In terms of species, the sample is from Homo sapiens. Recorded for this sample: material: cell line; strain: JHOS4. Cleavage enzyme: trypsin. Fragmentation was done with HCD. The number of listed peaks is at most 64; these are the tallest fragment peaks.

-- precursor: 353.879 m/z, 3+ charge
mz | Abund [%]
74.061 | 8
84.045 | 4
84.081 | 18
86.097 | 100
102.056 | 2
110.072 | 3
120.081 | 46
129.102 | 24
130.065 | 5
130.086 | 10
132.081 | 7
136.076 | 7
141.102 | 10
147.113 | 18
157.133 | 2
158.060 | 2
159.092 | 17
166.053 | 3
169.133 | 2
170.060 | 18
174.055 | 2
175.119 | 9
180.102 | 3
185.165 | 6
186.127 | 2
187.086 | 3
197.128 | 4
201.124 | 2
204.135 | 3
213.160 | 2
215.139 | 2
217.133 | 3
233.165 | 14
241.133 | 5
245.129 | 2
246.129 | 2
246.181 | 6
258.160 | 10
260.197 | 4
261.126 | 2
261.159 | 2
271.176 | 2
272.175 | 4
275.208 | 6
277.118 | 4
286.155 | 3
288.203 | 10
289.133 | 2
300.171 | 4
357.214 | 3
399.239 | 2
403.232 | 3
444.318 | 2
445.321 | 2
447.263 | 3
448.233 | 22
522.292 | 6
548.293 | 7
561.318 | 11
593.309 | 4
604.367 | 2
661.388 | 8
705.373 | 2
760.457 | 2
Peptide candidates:
1. IWVLTGDKK (prob. 95%)
Modifications: none; Molecular formula: C50H82N12O13; Calculated monoisotopic mass: 1058.6124 Da; Intensity explained: 44%; From protein: Phospholipid-transporting ATPase IC (ATP8B1, O43520); Taxon: Homo sapiens; Neutral mass: 1058.615 Da; Order not shown by the fragments: I1-W2, L4-D7
Fragment ions: y1 2+ 74.061, imm(K-NH3) 84.081, imm(L/I) 86.097, y1-H2O 129.102, y1-NH3 130.086, y1 147.113, imm(W) 159.092, a2 272.175, y2 275.208, b2 300.171, b3 399.239, y6 661.388, y7 760.457